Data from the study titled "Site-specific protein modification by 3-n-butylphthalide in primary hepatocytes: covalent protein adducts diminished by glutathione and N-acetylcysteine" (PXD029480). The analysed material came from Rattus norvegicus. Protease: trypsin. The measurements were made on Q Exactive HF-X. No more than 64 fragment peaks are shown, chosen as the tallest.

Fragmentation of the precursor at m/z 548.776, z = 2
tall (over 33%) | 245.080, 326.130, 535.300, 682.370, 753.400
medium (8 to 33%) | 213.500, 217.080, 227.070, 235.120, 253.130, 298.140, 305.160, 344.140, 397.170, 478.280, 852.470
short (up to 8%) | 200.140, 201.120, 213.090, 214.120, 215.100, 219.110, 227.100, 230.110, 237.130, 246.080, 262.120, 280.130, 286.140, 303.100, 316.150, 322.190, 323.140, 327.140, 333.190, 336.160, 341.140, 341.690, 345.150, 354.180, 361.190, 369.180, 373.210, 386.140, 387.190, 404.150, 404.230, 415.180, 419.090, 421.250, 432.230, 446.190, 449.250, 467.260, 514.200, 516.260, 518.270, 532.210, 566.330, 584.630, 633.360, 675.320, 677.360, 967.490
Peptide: EDVAFGGVFR, secure
Explained intensity: 74% | Backbone bonds with an ion: 8 of 9 | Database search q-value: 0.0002 | Protein match: 2-oxoisovalerate dehydrogenase subunit beta, mitochondrial (Bckdhb, P35738) | Residues: 94-103 | Termini: one end was not made by the enzyme | Order not shown by the fragments: F9-R10
Ions assigned:
int(GGV)	214.120
a2	217.080
b2-H2O	227.070
b2	245.080
int(FGG)	262.120
int(DVA)	286.140
y2-NH3	305.160
a3	316.150
y2	322.190
b3-H2O	326.130
y6++	341.690
b3	344.140
int(FGGV)	361.190
a4	387.190
b4-H2O	397.170
y3-NH3	404.230
b4	415.180
y3	421.250
y4	478.280
y5-NH3	518.270
y5	535.300
y6	682.370
y7	753.400
y8	852.470
y9	967.490